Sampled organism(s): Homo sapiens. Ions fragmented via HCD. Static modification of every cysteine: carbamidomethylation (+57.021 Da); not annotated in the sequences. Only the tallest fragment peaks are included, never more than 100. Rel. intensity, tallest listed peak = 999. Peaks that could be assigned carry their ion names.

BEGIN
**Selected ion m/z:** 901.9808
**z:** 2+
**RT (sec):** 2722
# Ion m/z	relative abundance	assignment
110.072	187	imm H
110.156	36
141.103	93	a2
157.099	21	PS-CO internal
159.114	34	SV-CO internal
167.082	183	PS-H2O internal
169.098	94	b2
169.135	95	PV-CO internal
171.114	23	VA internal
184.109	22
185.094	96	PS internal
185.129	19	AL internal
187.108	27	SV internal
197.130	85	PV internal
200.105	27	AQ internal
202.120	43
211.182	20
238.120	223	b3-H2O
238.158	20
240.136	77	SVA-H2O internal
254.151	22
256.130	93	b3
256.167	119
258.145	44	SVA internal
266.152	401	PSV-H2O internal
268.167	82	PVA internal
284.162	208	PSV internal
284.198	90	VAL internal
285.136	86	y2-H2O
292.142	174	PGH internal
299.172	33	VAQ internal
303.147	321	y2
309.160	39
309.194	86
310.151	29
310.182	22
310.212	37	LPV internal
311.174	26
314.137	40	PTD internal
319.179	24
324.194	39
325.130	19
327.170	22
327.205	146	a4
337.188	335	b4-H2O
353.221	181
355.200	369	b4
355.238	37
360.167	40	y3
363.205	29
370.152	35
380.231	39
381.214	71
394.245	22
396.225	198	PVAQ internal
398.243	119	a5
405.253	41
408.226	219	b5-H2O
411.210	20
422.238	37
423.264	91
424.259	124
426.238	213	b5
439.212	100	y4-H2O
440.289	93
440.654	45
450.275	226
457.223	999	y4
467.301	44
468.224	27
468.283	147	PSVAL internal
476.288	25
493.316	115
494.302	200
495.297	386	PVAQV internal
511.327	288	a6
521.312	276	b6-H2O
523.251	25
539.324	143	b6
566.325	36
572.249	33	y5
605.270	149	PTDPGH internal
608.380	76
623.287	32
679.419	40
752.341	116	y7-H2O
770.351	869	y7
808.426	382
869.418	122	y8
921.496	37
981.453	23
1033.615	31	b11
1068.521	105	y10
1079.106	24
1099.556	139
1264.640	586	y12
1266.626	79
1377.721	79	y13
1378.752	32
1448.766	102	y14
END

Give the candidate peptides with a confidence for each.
{"APSVALPVAQVPTDPGHF": "99%"}

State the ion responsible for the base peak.
The ion y4 gives the peak at m/z 457.223; it corresponds to the last 4 residues (PGHF), charge 1+.

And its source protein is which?
Heat shock protein beta-6 (HSPB6, O14558), residues 57 to 74.

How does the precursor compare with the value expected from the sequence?
m/z calculated: 901.9754. Resulting error: +6.0 ppm.